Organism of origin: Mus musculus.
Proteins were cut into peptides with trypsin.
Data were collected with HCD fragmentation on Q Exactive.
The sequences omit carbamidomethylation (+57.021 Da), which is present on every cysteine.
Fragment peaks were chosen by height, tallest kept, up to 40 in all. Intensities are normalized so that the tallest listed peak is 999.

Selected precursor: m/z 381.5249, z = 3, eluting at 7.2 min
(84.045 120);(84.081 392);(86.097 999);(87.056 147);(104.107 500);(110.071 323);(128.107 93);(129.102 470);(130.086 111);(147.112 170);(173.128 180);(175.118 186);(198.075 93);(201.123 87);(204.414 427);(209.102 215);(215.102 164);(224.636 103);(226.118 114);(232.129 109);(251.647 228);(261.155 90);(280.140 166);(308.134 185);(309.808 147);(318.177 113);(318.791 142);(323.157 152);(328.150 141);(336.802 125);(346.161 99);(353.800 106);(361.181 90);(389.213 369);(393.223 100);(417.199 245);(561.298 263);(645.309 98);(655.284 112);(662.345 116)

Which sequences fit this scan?
AAHLM(+15.99)DVAGNK
Confidence in the match: 0.99

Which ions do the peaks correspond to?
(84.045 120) ?;(84.081 392) K-NH3 immonium;(86.097 999) L/I immonium;(87.056 147) N immonium;(104.107 500) ?;(110.071 323) H immonium;(128.107 93) ?;(129.102 470) y1-H2O;(130.086 111) y1-NH3;(147.112 170) y1;(173.128 180) ?;(175.118 186) ?;(198.075 93) ?;(201.123 87) ?;(204.414 427) ?;(209.102 215) ?;(215.102 164) ?;(224.636 103) ?;(226.118 114) ?;(232.129 109) ?;(251.647 228) ?;(261.155 90) y2;(280.140 166) b3;(308.134 185) ?;(309.808 147) ?;(318.177 113) y3;(318.791 142) ?;(323.157 152) ?;(328.150 141) b6++;(336.802 125) ?;(346.161 99) ?;(353.800 106) ?;(361.181 90) ?;(389.213 369) y4;(393.223 100) b4;(417.199 245) ?;(561.298 263) ?;(645.309 98) ?;(655.284 112) b6;(662.345 116) ?

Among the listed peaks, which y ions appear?
y1, y2, y3 and y4.

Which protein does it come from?
Acyl-CoA dehydrogenase family member 10 (Acad10, Q8K370), residues 977 to 987; it is shared, with other genes numbering 1.

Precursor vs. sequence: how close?
The calculated m/z is 381.5256, so the error is -1.9 ppm.